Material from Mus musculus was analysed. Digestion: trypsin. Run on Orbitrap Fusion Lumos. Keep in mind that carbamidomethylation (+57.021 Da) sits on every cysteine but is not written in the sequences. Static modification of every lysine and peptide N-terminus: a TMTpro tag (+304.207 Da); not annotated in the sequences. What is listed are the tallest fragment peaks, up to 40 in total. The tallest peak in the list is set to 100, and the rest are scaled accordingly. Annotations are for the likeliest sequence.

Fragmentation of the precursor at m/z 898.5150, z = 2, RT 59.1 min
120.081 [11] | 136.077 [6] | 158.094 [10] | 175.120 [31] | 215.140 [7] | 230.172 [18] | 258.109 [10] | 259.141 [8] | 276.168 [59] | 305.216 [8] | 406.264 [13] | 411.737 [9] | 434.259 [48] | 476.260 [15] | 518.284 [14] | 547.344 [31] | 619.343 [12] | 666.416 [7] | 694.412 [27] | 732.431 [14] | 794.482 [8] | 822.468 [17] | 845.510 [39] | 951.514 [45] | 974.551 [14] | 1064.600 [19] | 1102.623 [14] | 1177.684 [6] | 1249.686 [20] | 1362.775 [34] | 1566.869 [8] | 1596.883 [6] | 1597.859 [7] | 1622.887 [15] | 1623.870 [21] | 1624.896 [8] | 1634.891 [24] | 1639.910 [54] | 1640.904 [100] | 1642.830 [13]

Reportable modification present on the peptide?
No modifications to list.

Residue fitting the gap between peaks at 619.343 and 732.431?
Delta = 113.088; match: leucine or isoleucine (L/I) (residue mass 113.084).

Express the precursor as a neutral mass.
The calculation (m/z − 1.00728) × 2 returns 1795.015 Da.

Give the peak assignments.
175.120 (y1 +R); 276.168 (y2 +T); 619.343 (y5 +TLE); 732.431 (y6 +L); 845.510 (y7 +L); 974.551 (y8 +E); 1102.623 (y9 +Q); 1249.686 (y10 +F); 1362.775 (y11 +L); 434.259 (b1 +E); 547.344 (b2 +L); 694.412 (b3 +F); 822.468 (b4 +Q); 951.514 (b5 +E); 1064.600 (b6 +L); 1177.684 (b7 +L); 158.094 (y1-NH3); 259.141 (y2-NH3); 406.264 (a1); 666.416 (a3); 794.482 (a4); 215.140 (internal LT); 258.109 (internal QE); 120.081 (F immonium); 305.216 (intact tag)

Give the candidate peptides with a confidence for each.
ELFQELLTLETR [0.99]

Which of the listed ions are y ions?
y1, y2, y5, y6, y7, y8, y9, y10 and y11.

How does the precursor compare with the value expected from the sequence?
Referenced to the computed m/z of 898.5099, the error is +5.7 ppm.

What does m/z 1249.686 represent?
mz=1249.686; ion=y10; description=the last 10 residues (FQELLTLETR), charge 1+